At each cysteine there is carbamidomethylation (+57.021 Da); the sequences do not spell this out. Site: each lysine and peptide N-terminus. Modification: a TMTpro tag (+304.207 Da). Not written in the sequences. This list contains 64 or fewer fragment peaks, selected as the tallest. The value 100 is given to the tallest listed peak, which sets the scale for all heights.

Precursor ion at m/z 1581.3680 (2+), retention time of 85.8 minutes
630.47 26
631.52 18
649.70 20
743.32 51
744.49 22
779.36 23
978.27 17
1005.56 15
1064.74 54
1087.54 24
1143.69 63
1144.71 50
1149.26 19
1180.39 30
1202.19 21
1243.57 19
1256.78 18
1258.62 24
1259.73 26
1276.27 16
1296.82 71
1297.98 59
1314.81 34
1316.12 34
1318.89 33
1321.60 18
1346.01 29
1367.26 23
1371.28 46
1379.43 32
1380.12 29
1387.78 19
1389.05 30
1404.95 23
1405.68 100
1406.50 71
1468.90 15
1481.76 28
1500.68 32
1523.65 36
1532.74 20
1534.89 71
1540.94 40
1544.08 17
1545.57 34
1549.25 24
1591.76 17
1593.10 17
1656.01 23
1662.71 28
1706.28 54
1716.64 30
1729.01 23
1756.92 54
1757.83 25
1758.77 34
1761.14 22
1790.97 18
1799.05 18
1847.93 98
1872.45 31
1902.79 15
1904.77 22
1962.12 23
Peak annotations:
- 1143.69: y8
- 1258.62: y9
- 1405.68: y10
- 1534.89: y11
- 1591.76: y12
- 1662.71: y13
- 1790.97: y14
- 1847.93: y15
- 630.47: b3
- 743.32: b4
- 1314.81: b11
- 1756.92: b16
- 1387.78: y10-H2O
- 1296.82: b11-H2O
- 1481.76: b13-H2O
- 1729.01: a16
- 744.49: b4 isotope
- 1144.71: y8 isotope
- 1297.98: b11-H2O isotope
- 1406.50: y10 isotope
- 1757.83: b16 isotope
Proposed sequence: VLILGSGGLSIGQAGEFDYSGSQAVK - 0.90
Monoisotopic mass: 3160.7265 Da; Mass error: -1.6 ppm; Backbone bonds with an ion: 10 of 25; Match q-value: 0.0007; Residues whose order the peaks leave open: V1-I3, G5-I11, Y19-K26

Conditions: organism=Mus musculus. Recorded for this sample: material: liver; mixed channels: liver from 8 mouse strains (129S1/SvImJ, A/J, C57BL/6J, CAST/EiJ, NOD/ShiLtJ, NZO/HlLtJ, PWK/PhJ, WSB/EiJ). Enzymatic digestion was performed using trypsin. Spectra from Orbitrap Eclipse, fragmentation method CID. MS2 resolution: low (0.5 m/z tolerance).